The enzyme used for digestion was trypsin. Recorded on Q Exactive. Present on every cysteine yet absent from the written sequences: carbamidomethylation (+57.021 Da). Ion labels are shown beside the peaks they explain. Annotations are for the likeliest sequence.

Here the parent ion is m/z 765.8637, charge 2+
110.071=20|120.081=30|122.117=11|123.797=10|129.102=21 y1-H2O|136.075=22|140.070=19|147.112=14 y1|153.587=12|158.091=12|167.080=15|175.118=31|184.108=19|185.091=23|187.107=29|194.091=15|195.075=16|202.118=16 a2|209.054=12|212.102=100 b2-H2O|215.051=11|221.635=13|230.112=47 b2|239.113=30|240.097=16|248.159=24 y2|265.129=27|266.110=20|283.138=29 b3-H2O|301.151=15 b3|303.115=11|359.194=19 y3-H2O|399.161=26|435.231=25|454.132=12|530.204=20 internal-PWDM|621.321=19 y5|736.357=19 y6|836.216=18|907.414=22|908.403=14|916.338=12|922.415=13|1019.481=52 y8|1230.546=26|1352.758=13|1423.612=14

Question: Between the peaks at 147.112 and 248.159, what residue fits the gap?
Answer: Here the gap is 101.047, a match for threonine (T) with its residue mass of 101.048.

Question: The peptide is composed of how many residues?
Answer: Peptide length = 13 residues.

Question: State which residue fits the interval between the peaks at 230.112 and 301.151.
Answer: The step is 71.039; alanine (A) has residue mass 71.037 and matches it.

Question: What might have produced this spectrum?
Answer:
#1 QTAPNPWDMIETK (99%)

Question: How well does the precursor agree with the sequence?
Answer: Error in ppm: -3.6 (calculated m/z 765.8665).